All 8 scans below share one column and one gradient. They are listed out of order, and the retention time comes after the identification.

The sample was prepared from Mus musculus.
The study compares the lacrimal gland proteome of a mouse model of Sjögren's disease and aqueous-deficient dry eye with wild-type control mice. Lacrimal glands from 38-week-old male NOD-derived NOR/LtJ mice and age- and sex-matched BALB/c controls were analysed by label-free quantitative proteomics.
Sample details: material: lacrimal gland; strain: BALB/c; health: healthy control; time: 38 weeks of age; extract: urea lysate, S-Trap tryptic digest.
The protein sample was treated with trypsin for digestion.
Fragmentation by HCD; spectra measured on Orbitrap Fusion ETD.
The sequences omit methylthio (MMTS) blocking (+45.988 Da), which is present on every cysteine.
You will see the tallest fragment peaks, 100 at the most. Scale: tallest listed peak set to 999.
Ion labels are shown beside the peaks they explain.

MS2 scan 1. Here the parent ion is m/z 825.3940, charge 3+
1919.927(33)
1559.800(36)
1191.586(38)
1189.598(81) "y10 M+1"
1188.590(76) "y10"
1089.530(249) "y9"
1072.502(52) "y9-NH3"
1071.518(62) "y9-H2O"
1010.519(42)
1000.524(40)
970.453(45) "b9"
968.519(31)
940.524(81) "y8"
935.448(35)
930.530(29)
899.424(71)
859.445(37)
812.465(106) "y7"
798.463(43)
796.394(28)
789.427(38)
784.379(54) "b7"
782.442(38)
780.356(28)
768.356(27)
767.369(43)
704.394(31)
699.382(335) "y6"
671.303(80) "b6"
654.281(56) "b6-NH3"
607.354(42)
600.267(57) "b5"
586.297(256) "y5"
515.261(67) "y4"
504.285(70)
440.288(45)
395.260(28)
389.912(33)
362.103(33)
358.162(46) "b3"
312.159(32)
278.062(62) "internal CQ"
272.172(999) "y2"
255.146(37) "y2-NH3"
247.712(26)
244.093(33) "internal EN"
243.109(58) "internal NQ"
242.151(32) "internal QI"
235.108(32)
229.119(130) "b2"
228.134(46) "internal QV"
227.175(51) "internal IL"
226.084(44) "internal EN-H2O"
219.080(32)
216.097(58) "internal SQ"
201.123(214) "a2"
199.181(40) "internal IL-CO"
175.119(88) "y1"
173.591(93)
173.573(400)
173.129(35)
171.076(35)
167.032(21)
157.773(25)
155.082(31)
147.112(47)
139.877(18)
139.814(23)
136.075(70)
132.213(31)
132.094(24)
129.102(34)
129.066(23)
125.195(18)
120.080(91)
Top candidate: DLENQALDATSQVCQILAQDPR, high, 99%
Elution time: 107.9 minutes

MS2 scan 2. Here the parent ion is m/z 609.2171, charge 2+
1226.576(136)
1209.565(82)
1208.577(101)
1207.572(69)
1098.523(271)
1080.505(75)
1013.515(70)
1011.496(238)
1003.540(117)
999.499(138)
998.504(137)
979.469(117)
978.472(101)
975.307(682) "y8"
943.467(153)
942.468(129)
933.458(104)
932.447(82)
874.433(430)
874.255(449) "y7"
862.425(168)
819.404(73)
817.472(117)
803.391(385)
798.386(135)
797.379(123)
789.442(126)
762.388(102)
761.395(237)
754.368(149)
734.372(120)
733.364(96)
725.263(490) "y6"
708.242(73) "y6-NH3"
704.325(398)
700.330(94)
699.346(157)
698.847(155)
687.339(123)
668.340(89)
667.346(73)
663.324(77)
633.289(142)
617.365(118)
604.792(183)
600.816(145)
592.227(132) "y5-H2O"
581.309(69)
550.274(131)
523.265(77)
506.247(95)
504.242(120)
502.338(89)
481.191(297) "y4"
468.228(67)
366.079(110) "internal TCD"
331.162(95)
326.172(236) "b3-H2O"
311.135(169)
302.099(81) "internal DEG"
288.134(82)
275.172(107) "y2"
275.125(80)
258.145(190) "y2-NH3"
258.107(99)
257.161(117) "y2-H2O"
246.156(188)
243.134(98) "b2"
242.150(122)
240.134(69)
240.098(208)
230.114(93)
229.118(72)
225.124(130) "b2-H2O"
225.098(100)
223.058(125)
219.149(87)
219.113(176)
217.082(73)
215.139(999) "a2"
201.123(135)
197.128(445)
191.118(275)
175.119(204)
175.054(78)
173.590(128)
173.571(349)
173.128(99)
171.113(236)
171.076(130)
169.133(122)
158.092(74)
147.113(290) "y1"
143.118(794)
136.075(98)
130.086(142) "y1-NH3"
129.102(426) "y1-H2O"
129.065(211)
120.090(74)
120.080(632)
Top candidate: EITCDEGCQK, high, 99%
Elution time: 44.4 minutes

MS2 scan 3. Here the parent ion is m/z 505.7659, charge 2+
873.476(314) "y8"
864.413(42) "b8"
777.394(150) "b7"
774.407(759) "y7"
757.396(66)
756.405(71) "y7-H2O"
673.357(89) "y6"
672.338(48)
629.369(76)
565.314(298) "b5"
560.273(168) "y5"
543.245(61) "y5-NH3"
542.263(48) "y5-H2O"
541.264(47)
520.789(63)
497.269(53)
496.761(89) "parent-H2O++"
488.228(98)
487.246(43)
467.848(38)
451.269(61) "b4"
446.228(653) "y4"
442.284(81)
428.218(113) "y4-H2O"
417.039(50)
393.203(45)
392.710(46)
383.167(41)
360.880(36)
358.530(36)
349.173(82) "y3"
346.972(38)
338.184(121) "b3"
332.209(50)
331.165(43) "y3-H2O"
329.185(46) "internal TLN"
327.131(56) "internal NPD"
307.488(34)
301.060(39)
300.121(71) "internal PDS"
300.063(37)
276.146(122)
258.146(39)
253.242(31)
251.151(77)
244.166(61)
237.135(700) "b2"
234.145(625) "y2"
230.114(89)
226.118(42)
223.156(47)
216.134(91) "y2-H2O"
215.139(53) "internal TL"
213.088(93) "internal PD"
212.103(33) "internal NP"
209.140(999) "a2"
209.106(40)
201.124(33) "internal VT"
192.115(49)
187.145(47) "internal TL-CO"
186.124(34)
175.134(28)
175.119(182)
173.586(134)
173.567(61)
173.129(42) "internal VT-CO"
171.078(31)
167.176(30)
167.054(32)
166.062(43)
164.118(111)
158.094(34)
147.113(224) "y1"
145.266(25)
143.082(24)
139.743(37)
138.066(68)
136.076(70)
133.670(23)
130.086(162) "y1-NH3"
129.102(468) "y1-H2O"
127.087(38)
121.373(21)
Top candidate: HVTLNPDSK, high, 99%
Elution time: 16.7 minutes

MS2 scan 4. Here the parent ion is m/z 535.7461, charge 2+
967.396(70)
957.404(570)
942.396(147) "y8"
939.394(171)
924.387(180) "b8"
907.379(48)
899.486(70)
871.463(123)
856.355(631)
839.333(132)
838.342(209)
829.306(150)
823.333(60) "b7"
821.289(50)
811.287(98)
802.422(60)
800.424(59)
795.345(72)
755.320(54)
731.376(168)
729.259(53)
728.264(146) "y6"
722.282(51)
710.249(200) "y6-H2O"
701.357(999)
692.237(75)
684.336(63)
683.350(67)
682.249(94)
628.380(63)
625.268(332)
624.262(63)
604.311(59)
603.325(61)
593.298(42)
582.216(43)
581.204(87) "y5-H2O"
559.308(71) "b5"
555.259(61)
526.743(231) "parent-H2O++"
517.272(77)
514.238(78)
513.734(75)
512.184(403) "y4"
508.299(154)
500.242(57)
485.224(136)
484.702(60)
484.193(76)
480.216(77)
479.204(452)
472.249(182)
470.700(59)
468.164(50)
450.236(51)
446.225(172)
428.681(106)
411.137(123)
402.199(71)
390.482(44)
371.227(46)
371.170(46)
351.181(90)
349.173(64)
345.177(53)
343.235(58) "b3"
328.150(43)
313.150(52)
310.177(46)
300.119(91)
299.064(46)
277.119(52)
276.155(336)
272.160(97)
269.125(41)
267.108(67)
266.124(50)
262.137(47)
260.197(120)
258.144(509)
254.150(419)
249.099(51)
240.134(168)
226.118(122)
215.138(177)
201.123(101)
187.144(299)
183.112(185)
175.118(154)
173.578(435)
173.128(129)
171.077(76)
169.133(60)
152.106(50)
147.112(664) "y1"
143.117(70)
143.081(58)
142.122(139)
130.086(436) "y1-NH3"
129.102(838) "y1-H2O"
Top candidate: KTLESDCTK, fairly high, 90%
Probable co-eluting peptide: VTAVPSQNQK, 2+, precursor 536.29. Ions: b2 at 201.123, b3 at 272.160, b4 at 371.227, y4 at 517.272, y6 at 701.357, y7 at 800.424, y8 at 871.463
Elution time: 18.0 minutes

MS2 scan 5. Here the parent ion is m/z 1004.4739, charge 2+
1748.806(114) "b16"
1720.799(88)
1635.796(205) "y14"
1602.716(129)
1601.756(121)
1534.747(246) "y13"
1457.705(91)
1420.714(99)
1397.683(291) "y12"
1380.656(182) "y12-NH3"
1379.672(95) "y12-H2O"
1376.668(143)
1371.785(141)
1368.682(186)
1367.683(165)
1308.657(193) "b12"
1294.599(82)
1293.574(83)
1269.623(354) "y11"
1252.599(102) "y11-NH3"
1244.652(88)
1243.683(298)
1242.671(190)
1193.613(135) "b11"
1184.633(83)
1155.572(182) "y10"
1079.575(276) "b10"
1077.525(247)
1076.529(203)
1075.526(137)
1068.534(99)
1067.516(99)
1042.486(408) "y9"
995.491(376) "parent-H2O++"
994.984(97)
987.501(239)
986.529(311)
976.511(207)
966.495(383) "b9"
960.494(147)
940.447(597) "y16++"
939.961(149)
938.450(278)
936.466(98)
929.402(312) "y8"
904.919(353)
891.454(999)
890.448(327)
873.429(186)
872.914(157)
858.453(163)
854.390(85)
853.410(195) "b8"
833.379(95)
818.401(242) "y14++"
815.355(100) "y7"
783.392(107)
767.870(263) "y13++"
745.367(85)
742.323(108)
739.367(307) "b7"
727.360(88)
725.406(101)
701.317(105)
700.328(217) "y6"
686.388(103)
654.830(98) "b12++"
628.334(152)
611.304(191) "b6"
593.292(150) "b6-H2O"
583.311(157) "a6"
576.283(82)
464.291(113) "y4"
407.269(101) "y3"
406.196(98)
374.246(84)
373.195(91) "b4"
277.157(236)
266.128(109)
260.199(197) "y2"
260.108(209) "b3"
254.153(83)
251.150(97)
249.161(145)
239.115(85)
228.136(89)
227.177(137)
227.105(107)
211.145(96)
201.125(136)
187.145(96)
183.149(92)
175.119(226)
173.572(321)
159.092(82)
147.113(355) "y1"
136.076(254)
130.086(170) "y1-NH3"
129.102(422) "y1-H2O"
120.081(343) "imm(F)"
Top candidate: GAMITHQNIINDCSGFIK, high, 99%
Elution time: 70.9 minutes

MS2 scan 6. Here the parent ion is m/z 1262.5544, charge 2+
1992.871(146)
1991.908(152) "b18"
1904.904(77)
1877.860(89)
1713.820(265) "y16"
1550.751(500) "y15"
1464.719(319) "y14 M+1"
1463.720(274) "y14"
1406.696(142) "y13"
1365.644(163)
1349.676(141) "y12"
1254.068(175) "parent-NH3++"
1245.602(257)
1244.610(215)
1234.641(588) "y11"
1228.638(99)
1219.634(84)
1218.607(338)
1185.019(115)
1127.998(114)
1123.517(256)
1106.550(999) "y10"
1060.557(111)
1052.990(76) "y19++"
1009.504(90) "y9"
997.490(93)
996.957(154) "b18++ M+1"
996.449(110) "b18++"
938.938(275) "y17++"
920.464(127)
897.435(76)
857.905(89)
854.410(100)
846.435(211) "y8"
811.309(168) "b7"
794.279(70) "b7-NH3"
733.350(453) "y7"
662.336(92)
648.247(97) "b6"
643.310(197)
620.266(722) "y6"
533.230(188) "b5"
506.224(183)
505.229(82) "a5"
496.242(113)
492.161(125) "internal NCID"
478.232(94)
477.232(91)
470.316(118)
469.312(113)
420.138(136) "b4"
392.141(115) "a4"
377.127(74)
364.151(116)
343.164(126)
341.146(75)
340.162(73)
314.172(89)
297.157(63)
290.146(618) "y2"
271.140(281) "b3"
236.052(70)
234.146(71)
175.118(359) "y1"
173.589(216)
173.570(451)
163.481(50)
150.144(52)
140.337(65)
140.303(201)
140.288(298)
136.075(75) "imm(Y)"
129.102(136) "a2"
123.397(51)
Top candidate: GVNCIDYYSGGDKPYLISGADDR, high, 99%
Elution time: 69.9 minutes

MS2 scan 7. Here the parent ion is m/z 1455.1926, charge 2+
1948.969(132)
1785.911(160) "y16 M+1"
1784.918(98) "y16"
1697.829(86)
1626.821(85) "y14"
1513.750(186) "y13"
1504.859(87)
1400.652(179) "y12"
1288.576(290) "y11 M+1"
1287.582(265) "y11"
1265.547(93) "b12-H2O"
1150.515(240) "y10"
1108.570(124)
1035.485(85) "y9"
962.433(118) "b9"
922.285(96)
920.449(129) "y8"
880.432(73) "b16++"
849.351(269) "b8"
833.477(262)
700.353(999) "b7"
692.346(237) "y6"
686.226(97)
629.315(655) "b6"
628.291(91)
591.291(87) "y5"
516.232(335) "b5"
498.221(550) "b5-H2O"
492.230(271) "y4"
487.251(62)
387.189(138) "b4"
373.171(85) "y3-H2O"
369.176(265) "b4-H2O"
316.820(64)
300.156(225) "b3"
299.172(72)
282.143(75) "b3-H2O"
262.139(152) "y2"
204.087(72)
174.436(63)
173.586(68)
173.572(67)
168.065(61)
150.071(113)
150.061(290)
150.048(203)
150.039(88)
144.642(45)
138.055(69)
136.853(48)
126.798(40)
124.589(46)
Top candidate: (+42.01)-ASVSELACIYSALILHDDEVTVTEDK, high, 99%
Elution time: 113.9 minutes

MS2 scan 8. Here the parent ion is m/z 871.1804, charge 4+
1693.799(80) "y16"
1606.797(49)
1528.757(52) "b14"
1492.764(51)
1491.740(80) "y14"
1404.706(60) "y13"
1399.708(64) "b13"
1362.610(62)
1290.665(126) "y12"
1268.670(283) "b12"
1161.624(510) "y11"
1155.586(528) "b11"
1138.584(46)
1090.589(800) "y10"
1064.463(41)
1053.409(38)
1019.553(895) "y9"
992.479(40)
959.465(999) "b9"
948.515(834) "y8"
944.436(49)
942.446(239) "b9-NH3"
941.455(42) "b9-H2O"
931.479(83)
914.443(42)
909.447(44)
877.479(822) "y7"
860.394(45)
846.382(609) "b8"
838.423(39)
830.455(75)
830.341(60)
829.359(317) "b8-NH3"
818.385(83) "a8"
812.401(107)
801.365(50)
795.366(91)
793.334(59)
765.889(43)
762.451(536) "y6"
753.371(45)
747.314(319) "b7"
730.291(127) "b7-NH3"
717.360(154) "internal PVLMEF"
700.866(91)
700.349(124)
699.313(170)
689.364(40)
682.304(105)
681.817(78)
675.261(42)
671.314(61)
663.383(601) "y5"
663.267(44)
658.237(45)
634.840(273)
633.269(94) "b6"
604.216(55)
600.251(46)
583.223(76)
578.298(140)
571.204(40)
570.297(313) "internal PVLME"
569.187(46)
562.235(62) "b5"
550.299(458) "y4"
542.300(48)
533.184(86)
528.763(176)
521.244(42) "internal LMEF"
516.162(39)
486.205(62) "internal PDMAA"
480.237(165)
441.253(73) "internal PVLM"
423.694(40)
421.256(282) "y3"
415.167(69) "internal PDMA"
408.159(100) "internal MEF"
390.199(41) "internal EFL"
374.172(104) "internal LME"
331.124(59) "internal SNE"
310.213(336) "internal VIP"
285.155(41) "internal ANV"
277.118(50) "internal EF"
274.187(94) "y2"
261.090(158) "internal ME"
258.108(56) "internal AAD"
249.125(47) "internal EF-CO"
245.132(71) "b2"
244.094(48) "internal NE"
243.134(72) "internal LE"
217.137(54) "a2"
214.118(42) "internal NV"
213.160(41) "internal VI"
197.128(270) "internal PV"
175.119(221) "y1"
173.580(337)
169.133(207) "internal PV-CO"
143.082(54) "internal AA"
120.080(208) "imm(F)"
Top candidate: FPDMAANVIPVLMEFLSDSNEAAAADVLEFVR, fairly high, 95%
Elution time: 131.9 minutes